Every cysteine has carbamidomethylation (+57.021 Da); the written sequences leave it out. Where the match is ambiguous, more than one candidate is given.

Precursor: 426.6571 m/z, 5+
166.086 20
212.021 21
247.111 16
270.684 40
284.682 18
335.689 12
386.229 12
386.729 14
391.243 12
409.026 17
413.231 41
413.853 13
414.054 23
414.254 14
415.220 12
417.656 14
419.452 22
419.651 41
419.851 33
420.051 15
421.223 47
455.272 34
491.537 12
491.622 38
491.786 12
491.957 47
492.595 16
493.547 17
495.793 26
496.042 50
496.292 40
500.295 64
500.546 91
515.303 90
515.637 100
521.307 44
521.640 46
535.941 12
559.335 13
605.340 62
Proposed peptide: VRQAINSGKPKPPPATKNIL
Chance of being right: 0.60
Close rivals: none close
Precursor neutral mass: 2128.249 Da
Fragment annotation: 521.640 y15^3+ M+1; 521.307 y15^3+; 455.272 b4; 284.682 b5^2+

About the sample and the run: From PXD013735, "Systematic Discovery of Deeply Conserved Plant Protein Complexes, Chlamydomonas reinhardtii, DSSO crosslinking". Sampled organism(s): Chlamydomonas reinhardtii. Proteolysis was carried out with chymotrypsin. Fragmentation was carried out by CID, with Orbitrap Fusion Lumos as the instrument.